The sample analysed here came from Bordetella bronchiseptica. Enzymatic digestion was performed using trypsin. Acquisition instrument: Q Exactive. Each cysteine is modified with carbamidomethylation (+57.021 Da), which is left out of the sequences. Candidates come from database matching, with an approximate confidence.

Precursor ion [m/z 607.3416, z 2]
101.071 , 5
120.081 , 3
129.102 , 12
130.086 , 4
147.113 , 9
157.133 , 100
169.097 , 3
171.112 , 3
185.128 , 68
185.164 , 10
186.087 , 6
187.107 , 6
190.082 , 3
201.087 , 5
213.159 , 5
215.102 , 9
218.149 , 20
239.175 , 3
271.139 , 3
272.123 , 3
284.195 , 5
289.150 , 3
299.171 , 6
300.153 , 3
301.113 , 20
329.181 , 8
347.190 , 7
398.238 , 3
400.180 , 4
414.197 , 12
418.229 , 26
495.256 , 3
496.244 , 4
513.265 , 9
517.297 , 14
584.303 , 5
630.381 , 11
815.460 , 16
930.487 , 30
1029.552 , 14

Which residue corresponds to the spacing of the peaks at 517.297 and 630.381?
The separation is 113.084, consistent with leucine or isoleucine (L/I) at residue mass 113.084.

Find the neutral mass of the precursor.
Using (m/z − 1.00728) × 2, the mass is 1212.669 Da.

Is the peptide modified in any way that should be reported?
No, nothing to report.

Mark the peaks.
147.113 y1 +K, 218.149 y2 +A, 347.190 y3 +E, 418.229 y4 +A, 517.297 y5 +V, 630.381 y6 +L, 815.460 y8 +GQ, 930.487 y9 +D, 1029.552 y10 +V, 185.128 b2 +AL, 284.195 b3 +V, 584.303 b6 +DGQ, 129.102 y1-18, 130.086 y1-17, 329.181 y3-18, 157.133 a2, 171.112 internal VA, 185.164 internal LV-28, 186.087 internal GQ, 187.107 internal VD-28, 201.087 internal AE, 213.159 internal LV, 215.102 internal VD, 272.123 internal VDG, 299.171 internal GQL, 300.153 internal VAE, 301.113 internal DGQ, 398.238 internal GQLV, 400.180 internal VDGQ, 414.197 internal DGQL, 101.071 Imm-Q

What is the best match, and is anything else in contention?
ALVDGQLVAEAK
Confidence: near certain, 99%